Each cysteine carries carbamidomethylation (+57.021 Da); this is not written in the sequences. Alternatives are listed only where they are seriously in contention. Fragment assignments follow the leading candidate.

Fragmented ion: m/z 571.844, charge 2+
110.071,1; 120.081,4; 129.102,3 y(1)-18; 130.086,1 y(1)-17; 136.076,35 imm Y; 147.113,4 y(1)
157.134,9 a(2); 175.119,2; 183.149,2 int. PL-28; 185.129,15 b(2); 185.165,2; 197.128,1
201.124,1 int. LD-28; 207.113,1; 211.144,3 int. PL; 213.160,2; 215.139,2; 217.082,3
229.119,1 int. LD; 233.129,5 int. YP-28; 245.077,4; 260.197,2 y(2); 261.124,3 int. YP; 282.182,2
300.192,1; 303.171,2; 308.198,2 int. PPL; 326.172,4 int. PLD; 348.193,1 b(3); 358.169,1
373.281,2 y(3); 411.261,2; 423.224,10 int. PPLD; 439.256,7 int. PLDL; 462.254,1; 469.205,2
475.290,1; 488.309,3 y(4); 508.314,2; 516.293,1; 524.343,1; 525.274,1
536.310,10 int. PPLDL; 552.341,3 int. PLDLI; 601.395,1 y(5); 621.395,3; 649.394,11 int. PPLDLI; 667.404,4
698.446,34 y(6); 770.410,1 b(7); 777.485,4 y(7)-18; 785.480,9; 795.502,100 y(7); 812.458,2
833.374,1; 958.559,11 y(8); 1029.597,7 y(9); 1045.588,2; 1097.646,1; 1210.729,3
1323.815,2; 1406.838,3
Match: IAYPPLDLIK
Probability correct: 99%
Alternatives: none
Elemental formula: C56H91N11O14
Share of listed intensity explained: 81%
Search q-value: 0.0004
Observed mass: 1141.673 Da
Peptide ends: one end was not made by the enzyme
Order not shown by the fragments: none

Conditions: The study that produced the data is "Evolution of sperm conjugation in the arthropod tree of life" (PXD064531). Sample conditions: organism: Cuerna striata; material: spermatostyles (pooled from several males); extract: SDS-PAGE gel slice, in-gel tryptic digest; fraction: gel slice 2. Digestion enzyme: trypsin. Measurements were performed with Orbitrap Fusion Lumos as the instrument.